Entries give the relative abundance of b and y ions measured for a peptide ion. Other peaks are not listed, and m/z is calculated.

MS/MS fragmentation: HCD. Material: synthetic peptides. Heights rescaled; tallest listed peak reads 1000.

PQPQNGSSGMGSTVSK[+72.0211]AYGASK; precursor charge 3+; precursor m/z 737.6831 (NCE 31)
147.113 | 228 "y1"; 226.119 | 669 "b2"; 234.145 | 366 "y2"; 305.182 | 135 "y3"; 323.171 | 2 "b3"; 362.203 | 464 "y4"; 398.714 | 24 "y7++"; 442.230 | 152 "y8++"
451.230 | 234 "b4"; 491.764 | 78 "y9++"; 525.267 | 584 "y5"; 596.304 | 501 "y6"; 614.314 | 136 "y12++"; 708.345 | 5 "y14++"; 796.420 | 279 "y7"; 808.373 | 6 "b16++"
883.452 | 1000 "y8"; 982.520 | 338 "y9"; 984.420 | 22 "b10"; 1083.568 | 93 "y10"; 1170.600 | 37 "y11"; 1227.622 | 111 "y12"; 1358.662 | 15 "y13"; 1415.622 | 86 "b15"

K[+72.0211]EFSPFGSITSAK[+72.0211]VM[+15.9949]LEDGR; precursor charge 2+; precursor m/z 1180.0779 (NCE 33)
175.119 | 244 "y1"; 232.140 | 764 "y2"; 330.166 | 1000 "b2"; 347.167 | 233 "y3"; 476.210 | 239 "y4"; 477.234 | 639 "b3"; 564.266 | 255 "b4"; 589.294 | 261 "y5"
736.329 | 295 "y6"; 835.398 | 244 "y7"; 865.409 | 50 "b7"; 898.448 | 145 "y16++"; 952.441 | 46 "b8"; 1035.514 | 256 "y8"; 1106.551 | 171 "y9"; 1193.583 | 310 "y10"
1294.631 | 506 "y11"; 1407.715 | 168 "y12"; 1494.747 | 173 "y13"; 1551.768 | 220 "y14"; 1795.890 | 291 "y16"; 1882.922 | 64 "y17"

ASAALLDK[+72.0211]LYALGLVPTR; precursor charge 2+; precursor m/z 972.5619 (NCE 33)
159.076 | 44 "b2"; 175.119 | 173 "y1"; 230.114 | 327 "b3"; 301.151 | 364 "b4"; 373.219 | 1000 "y3"; 414.235 | 247 "b5"; 472.288 | 321 "y4"; 527.319 | 61 "b6"
585.372 | 71 "y5"; 595.327 | 15 "b11++"; 642.346 | 42 "b7"; 642.393 | 544 "y6"; 755.477 | 284 "y7"; 826.515 | 478 "y8"; 842.462 | 93 "b8"; 955.546 | 44 "b9"
989.578 | 847 "y9"; 1102.662 | 477 "y10"; 1118.609 | 61 "b10"; 1189.646 | 30 "b11"; 1302.778 | 395 "y11"; 1417.805 | 695 "y12"; 1530.889 | 474 "y13"; 1643.973 | 153 "y14"

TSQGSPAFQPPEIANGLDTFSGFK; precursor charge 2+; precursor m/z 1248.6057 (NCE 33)
147.113 | 145 "y1"; 351.203 | 118 "y3"; 438.235 | 184 "y4"; 686.351 | 134 "y6"; 776.357 | 104 "b8"; 796.901 | 222 "y15++"; 801.378 | 122 "y7"; 904.416 | 148 "b9"
971.483 | 223 "y9"; 1085.526 | 235 "y10"; 1156.563 | 277 "y11"; 1495.743 | 218 "y14"; 1592.796 | 1000 "y15"